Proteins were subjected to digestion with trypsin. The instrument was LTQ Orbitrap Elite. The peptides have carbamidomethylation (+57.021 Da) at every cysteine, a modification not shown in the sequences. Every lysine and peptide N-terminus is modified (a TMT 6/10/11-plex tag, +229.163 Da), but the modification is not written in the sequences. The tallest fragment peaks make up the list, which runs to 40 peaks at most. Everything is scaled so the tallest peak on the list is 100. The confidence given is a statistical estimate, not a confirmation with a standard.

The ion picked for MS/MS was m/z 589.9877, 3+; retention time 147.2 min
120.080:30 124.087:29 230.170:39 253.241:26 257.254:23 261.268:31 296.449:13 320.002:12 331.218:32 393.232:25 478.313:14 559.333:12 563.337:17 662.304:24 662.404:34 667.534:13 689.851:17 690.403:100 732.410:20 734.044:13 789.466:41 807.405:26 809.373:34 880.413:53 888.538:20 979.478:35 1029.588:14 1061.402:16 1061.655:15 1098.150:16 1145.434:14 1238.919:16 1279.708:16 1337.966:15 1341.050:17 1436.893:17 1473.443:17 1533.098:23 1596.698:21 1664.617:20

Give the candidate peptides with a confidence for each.
* TPYVVVAFQETER, probability 99%

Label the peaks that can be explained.
- imm(F), 120.080
- tag ion, 230.170
- b1, 331.218
- a3, 563.337
- y5, 662.304
- a4, 662.404
- b4, 690.403
- b5, 789.466
- y6, 809.373
- y7, 880.413
- b6, 888.538
- y8, 979.478

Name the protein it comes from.
Dynein heavy chain, axonemal (MGAL_10B063050, A0A8B6DPS1), residues 4227 to 4239; it is shared, with other genes numbering 1.

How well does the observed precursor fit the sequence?
The theoretical value, m/z 589.9875, yields a relative error of +0.4 ppm.

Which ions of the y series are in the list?
y5, y6, y7 and y8.

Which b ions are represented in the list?
b1, b4, b5 and b6.